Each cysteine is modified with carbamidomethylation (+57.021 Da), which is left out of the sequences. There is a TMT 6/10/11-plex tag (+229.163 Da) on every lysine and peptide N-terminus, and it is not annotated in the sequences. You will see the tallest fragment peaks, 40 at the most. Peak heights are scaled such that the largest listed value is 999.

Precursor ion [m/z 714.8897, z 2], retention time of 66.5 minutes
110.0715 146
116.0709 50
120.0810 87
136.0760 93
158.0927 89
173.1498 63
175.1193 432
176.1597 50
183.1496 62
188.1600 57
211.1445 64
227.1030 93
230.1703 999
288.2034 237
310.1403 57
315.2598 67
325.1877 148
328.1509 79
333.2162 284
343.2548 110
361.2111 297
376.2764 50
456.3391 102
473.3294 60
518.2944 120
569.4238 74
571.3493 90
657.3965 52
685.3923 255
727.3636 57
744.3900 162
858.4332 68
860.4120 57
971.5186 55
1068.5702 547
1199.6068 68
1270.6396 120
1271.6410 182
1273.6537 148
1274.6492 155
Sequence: MPLNPETLER
Conf.: secure, 99%
Modified residues: only the fixed ones
Formula: C59[13C]4H106N15[15N]O19S
Calculated monoisotopic mass: 1427.7645 Da
Precursor mass error: +0.2 ppm
Intensity explained: 67%
Bond coverage: 6 of 9
Labelled peaks: 158.0927 (y1-NH3); 175.1193 (y1); 183.1496 (int PL-CO); 211.1445 (int PL); 227.1030 (int PE); 230.1703 (intact tag); 310.1403 (int PET-H2O); 325.1877 (int PLN); 328.1509 (int PET); 333.2162 (a1); 361.2111 (b1); 518.2944 (y4); 571.3493 (b3); 657.3965 (a4); 685.3923 (b4); 727.3636 (y6-NH3); 744.3900 (y6); 858.4332 (y7); 971.5186 (y8); 1068.5702 (y9)

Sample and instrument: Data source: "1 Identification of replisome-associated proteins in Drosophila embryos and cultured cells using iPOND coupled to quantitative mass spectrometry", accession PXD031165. Taxonomy: Drosophila melanogaster. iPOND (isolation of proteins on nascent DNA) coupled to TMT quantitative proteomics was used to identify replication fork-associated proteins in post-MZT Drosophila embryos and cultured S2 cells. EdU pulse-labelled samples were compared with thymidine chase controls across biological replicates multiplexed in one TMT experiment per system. The enzyme used for digestion was trypsin. Note that fragmentation was by HCD.